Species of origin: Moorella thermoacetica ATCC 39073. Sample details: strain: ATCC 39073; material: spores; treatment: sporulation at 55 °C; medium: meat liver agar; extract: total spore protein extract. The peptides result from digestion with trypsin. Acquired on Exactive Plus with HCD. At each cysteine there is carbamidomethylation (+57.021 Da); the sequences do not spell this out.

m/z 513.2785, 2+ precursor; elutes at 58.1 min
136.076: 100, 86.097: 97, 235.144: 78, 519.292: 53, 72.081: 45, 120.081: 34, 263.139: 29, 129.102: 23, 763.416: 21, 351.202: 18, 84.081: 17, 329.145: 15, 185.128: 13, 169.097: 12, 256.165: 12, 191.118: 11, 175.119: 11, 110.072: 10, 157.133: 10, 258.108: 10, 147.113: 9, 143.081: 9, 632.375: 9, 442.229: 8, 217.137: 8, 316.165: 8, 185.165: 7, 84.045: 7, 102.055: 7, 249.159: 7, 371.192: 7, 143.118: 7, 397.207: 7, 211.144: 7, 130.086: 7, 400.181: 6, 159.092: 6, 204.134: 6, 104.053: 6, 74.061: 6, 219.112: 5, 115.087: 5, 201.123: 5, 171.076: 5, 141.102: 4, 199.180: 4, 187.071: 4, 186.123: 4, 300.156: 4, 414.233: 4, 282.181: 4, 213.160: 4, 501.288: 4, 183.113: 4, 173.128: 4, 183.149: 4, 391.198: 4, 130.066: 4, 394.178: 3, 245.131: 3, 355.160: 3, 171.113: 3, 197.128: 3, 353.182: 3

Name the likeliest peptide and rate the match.
YVMLPAFGK
Probability correct: 99%
Alternative assignments: none

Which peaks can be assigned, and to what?
  136.076 immonium Y
  86.097 immonium L/I
  235.144 a2
  519.292 y5
  72.081 immonium V
  120.081 immonium F
  263.139 b2
  129.102 y1-H2O
  763.416 y7
  351.202 y3
  84.081 immonium K-NH3
  169.097 internal PA
  191.118 internal AF-CO
  147.113 y1
  632.375 y6
  316.165 internal PAF
  211.144 internal LP
  130.086 y1-NH3
  204.134 y2
  104.053 immonium M
  219.112 internal AF
  141.102 internal PA-CO
  186.123 y2-H2O
  282.181 internal LPA
  183.149 internal LP-CO
  394.178 b3
  245.131 b2-H2O

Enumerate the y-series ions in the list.
y1, y2, y3, y5, y6 and y7.

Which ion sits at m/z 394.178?
At m/z 394.178: b3, corresponding to the first 3 residues (YVM), charge 1+.

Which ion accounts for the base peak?
At m/z 136.076 the ion is immonium Y, which denotes the immonium ion of tyrosine.